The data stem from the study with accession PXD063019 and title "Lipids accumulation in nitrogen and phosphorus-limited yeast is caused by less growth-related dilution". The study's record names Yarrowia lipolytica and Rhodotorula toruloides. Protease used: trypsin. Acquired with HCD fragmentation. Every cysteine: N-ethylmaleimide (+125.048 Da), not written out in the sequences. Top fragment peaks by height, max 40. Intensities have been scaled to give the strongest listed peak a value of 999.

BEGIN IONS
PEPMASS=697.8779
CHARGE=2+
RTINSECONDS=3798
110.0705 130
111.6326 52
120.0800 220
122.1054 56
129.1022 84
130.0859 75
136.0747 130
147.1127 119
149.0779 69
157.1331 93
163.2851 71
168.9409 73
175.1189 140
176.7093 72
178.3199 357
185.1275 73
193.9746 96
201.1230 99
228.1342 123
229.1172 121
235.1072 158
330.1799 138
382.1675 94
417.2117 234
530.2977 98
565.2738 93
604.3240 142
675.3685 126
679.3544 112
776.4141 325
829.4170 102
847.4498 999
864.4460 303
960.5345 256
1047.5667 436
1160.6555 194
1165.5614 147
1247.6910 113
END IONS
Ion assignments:
  120.0800 imm F
  129.1022 y1-H2O
  130.0859 y1-NH3
  147.1127 y1
  157.1331 internal IA-CO
  185.1275 internal IA
  201.1230 internal SL
  235.1072 b2
  330.1799 b3-H2O
  417.2117 b4-H2O
  530.2977 b5-H2O
  604.3240 y6
  675.3685 y7
  776.4141 y8
  847.4498 y9
  960.5345 y10
  1047.5667 y11
  1160.6555 y12
  1247.6910 y13
Proposed peptide: FSLSIATASSSPVK (confidence 0.99)
Elemental formula: C62H103N15O21
Calculated monoisotopic mass: 1393.7453 Da
Precursor mass error: -2.9 ppm
Explained intensity: 63%
Bond coverage: 9 of 13
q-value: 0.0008